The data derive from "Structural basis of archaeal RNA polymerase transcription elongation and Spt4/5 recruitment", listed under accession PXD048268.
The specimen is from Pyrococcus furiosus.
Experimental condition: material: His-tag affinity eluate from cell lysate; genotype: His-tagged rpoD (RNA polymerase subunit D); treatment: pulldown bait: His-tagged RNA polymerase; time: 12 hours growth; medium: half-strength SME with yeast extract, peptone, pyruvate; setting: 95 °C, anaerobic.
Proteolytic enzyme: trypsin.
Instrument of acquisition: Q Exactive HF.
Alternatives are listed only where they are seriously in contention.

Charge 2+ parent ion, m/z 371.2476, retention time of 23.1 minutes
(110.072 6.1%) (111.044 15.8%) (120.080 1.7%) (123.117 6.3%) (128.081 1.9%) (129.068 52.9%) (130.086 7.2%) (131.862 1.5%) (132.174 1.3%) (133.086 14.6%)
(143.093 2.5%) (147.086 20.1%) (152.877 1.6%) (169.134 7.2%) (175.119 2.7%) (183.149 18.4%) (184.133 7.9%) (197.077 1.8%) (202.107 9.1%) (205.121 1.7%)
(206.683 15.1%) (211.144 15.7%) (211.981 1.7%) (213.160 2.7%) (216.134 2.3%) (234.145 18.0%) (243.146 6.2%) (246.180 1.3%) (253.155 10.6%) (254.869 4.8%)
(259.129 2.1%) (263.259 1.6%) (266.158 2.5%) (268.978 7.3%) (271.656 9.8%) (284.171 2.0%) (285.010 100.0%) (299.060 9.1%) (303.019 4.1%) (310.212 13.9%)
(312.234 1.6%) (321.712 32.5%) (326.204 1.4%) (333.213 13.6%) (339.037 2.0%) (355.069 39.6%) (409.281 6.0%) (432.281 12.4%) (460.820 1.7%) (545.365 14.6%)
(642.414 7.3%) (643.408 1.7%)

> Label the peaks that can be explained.
y2 (234.145), y3 (333.213), y4 (432.281), y5 (545.365), y6 (642.414), y6 2+ (321.712), b3 (310.212), b4 (409.281), y1-NH3 (130.086), y2-H2O (216.134), a2 (169.134)

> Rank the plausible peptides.
VPLVVSK, 99%

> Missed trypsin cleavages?
There are none.

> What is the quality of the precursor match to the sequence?
Theory gives m/z 371.2471; the error is then +1.4 ppm.

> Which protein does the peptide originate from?
HTH cro/C1-type domain-containing protein (PF1386, Q8U143), residues 215 to 221 (not unique: other genes encoding it, 1).